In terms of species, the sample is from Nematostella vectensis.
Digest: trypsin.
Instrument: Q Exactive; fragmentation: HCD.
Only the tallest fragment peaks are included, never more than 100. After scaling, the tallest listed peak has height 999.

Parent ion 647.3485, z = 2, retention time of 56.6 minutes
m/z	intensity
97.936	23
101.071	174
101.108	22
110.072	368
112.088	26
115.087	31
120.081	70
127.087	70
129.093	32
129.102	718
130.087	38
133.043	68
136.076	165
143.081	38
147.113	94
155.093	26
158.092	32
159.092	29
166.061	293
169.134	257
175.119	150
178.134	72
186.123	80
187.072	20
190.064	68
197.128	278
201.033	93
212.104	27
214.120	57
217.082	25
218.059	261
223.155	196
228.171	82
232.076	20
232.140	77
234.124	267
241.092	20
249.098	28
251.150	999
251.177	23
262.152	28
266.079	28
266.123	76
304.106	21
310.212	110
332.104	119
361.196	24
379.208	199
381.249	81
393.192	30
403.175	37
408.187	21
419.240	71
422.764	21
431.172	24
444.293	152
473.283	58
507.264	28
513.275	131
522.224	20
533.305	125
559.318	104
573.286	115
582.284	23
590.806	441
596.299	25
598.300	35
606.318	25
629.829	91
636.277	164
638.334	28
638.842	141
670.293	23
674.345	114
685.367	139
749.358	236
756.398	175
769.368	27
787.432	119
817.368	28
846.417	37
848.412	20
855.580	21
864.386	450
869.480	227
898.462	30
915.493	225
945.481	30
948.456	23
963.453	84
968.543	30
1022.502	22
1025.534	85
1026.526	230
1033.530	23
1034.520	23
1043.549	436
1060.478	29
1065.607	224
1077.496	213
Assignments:
175.119  y1
232.140  y2
444.293  y4
559.318  y5
674.345  y6
787.432  y7
915.493  y8
1043.549  y9
590.806  y10 2+
251.150  b2
379.208  b3
507.264  b4
158.092  y1-NH3
898.462  y8-NH3
1025.534  y9-H2O
1026.526  y9-NH3
513.275  y9-H2O 2+
361.196  b3-H2O
223.155  a2
638.842  parent-NH3 2+
101.071  Q immonium
110.072  H immonium
112.088  R-NH3 immonium
Best candidate: LHQQLDDVIGR
Match probability: 99%
Theoretical neutral mass: 1292.6837 Da
Mass error: -1.0 ppm
Bonds covered: 9 of 10
Residues whose order the peaks leave open: V8-I9